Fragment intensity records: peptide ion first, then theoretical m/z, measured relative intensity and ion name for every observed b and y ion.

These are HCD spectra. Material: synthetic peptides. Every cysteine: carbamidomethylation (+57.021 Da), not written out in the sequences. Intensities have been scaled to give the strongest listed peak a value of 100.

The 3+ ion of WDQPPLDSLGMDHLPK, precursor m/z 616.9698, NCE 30
147.113:11 = y1
244.166:65 = y2
302.114:22 = b2
357.250:9 = y3
370.692:1 = y6^2
399.202:9 = y7^2
430.172:13 = b3
455.744:6 = y8^2
494.309:13 = y4
499.260:7 = y9^2
527.225:4 = b4
556.774:3 = y10^2
609.336:8 = y5
613.316:2 = y11^2
624.278:2 = b5
661.842:23 = y12^2
710.369:100 = y13^2
737.362:1 = b6
740.376:8 = y6
797.397:48 = y7
852.389:4 = b7
910.482:8 = y8
939.421:4 = b8
997.514:11 = y9
1112.541:9 = y10
1322.677:6 = y12
1419.730:1 = y13

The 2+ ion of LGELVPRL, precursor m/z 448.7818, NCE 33
132.102:11 = y1
171.113:30 = b2
288.203:4 = y2
300.155:44 = b3
385.256:96 = y3
413.239:7 = b4
484.324:44 = y4
597.408:48 = y5
609.361:4 = b6
726.451:26 = y6
765.462:7 = b7
783.472:100 = y7

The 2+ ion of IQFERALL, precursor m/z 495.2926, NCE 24
132.102:5 = y1
242.150:41 = b2
245.186:2 = y2
373.203:10 = b6^2
389.218:2 = b3
429.745:20 = b7^2
438.751:8 = y7^2
472.324:2 = y4
601.367:8 = y5
745.399:10 = b6
748.435:100 = y6
858.483:8 = b7
876.494:12 = y7

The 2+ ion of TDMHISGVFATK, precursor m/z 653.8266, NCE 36
147.113:59 = y1
217.082:32 = b2
248.160:78 = y2
319.198:44 = y3
348.122:1 = b3
371.663:1 = b7^2
466.266:45 = y4
480.269:40 = y9^2
485.181:100 = b4
545.789:11 = y10^2
565.334:5 = y5
598.265:43 = b5
603.303:1 = y11^2
622.356:20 = y6
685.297:10 = b6
709.388:91 = y7
742.319:27 = b7
822.472:63 = y8
841.387:49 = b8
959.531:18 = y9
988.456:16 = b9
1059.493:8 = b10
1090.571:3 = y10

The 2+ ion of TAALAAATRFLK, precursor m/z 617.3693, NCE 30
147.113:34 = y1
173.092:47 = b2
244.129:98 = b3
260.197:9 = y2
357.213:25 = b4
407.265:4 = y3
414.240:8 = b9^2
428.250:12 = b5
439.266:9 = y8^2
495.808:21 = y9^2
499.287:6 = b6
531.327:47 = y10^2
563.366:5 = y4
566.846:10 = y11^2
664.414:19 = y5
735.451:38 = y6
806.488:81 = y7
827.473:5 = b9
877.525:100 = y8
974.542:11 = b10
990.609:30 = y9
1061.647:18 = y10
1087.626:14 = b11